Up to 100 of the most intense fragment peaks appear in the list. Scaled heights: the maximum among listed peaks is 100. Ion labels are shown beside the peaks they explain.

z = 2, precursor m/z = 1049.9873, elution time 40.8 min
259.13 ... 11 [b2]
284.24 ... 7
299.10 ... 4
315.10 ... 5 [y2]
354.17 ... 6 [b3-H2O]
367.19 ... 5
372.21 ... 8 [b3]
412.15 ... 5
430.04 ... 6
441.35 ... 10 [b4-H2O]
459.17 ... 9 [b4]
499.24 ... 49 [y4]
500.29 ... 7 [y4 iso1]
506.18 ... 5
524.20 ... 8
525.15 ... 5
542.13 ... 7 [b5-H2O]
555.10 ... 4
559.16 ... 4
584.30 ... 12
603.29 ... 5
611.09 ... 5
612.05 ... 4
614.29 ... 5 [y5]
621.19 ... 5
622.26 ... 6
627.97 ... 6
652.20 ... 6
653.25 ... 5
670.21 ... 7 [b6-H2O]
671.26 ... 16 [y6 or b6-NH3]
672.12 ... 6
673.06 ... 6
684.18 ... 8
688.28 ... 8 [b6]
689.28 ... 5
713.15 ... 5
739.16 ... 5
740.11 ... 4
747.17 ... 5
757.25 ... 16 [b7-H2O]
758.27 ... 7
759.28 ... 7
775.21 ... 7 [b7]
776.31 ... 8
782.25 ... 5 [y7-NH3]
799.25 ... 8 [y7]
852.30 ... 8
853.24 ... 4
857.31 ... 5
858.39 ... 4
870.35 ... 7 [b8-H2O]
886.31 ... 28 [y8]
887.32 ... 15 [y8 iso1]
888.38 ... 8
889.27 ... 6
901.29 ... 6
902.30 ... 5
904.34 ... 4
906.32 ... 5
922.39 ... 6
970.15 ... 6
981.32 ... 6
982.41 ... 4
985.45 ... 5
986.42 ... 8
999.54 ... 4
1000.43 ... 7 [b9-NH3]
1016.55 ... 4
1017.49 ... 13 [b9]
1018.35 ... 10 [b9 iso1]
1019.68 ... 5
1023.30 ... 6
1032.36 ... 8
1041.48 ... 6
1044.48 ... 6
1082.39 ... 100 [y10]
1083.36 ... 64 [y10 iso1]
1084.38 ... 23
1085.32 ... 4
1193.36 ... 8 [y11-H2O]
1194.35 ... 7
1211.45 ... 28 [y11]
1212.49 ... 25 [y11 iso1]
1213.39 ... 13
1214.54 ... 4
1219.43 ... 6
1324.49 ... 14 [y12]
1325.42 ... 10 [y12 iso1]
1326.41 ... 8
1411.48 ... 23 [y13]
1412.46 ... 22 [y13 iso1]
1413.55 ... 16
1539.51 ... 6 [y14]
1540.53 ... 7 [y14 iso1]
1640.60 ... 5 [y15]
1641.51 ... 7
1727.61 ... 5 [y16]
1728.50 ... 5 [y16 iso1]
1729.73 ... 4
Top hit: EELSTQSLEPVSQGDPSC(cam)K(+8), probability 99%
Calculated mass: 2097.9616 Da
Error: -0.7 ppm
Backbone bonds with an ion: 13 of 18
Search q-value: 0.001

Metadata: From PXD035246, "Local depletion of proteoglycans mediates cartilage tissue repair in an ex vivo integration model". Material from Sus scrofa domesticus was analysed. Sample conditions: material: articular cartilage explant; medium: SILAC DMEM with 10% dialyzed FBS, heavy arginine and lysine. Peptides were produced with trypsin as the protease. Which instrument and fragmentation? Orbitrap Fusion Lumos and HCD. MS2 resolution: low (0.5 m/z tolerance).